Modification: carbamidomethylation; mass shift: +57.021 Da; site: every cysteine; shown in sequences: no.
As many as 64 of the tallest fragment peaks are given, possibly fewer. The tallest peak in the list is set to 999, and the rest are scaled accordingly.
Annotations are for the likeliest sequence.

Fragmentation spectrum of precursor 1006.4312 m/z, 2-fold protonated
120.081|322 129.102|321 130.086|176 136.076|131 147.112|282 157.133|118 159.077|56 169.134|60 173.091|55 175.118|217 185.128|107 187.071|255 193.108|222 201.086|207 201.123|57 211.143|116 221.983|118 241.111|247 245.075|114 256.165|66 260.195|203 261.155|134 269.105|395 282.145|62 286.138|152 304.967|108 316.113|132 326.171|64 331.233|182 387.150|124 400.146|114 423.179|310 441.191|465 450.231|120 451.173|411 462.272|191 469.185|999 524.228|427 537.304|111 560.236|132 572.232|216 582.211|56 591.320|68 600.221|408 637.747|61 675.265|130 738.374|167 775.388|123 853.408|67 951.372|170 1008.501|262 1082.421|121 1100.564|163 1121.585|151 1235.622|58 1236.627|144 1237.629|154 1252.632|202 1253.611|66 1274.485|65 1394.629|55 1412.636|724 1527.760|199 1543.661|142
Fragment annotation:
147.112 → y1
260.195 → y2
331.233 → y3
462.272 → y4
591.320 → y5
738.374 → y6
853.408 → y7
1412.636 → y12
1543.661 → y13
201.086 → b2
469.185 → b4
600.221 → b5
1274.485 → b11
637.747 → b11^2+
129.102 → y1-H2O
130.086 → y1-NH3
1394.629 → y12-H2O
451.173 → b4-H2O
582.211 → b5-H2O
441.191 → b8-H2O^2+
173.091 → a2
572.232 → a5
157.133 → internal AL-CO
185.128 → internal AL
241.111 → internal MH-CO
245.075 → internal ED
269.105 → internal MH
400.146 → internal MHM
560.236 → internal PTTME
675.265 → internal PTTMED
120.081 → imm F
Peptide: EAMHMPTTMEDFEMALK
Confidence: 99%
Also possible: -
Mods: none; Chemical formula: C85H134N20O28S4; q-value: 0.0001; Protein's organism: Mus musculus; Residues the ladder does not order: E1-A2, M3-H4, P6-E10

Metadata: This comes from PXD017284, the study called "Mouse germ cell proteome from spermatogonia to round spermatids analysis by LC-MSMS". The analysed material came from Mus musculus. Sample details: material: male germ cells; fraction: fraction 2. Proteins were digested with trypsin. Tandem mass spectra were obtained on Q Exactive HF by means of HCD fragmentation.